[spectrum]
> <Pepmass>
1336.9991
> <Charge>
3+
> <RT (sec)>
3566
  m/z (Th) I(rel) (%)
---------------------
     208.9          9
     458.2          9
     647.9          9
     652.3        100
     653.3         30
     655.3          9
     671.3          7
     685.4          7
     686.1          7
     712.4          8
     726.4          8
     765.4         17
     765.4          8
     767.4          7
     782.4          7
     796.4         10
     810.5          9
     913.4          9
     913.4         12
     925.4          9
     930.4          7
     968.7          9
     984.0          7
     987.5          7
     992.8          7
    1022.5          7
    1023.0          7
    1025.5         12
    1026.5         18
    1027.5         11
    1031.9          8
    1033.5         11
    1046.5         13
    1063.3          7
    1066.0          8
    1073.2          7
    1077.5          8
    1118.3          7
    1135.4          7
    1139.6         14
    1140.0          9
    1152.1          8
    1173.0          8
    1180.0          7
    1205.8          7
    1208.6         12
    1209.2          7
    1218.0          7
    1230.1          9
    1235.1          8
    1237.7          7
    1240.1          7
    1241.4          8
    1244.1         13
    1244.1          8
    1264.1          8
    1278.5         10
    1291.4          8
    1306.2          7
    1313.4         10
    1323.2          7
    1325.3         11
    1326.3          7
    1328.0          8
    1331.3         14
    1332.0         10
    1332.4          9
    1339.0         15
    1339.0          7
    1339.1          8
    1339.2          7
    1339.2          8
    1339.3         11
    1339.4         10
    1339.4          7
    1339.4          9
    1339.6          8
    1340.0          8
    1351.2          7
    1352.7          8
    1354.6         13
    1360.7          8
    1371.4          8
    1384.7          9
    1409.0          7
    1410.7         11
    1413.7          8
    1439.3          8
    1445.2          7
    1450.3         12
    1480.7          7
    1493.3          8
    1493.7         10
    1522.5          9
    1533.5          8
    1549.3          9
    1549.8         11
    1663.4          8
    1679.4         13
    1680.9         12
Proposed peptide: EM(+15.99)QSEAGAAGALHGALAAGAIATTFTASQGLLLM(+15.99)IPNMYK
P(correct): 90%
Close rivals: none
Modified residues: oxidation on M2 and oxidation on M34; Molecular formula: C174H282N46O56S3; Precursor error: -1.0 ppm; Cleavages seen: 9 of 39; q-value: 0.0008; From protein: Pyruvate dehydrogenase [NADP(+)], mitochondrial (PNO, Q94IN5); Residues: 124-163; Residues whose order the peaks leave open: E1-L12, H13-A22, T24-A27, S28-Q29, G30-L32, P36-K40
Ion assignments:
y5+: 652.3
y6+: 765.4
y8+: 1025.5
y18++: 1023.0
y28++: 1439.3
b23++: 1033.5
b27++: 1244.1
b29++: 1351.2
b33++: 1549.3
b35++: 1679.4
b10-H2O+: 930.4
b16-NH3+: 1493.7
parent-H2O+++: 1331.3
y5+ 13C: 653.3

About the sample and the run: Material from Euglena gracilis was analysed. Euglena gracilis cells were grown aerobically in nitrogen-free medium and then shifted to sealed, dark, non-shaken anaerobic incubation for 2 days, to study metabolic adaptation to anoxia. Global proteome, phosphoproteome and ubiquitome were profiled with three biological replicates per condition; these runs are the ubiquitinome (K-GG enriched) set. Experimental condition: strain: NIES-48; material: cells; treatment: aerobic; medium: nitrogen-free modified Cramer-Myers medium pH 3.5; extract: K-epsilon-GG ubiquitin remnant peptide enrichment; method: timsTOF HT, 60 min gradient, DDA. Digestion: trypsin. Low-resolution MS/MS; allow 0.5 m/z on fragment masses.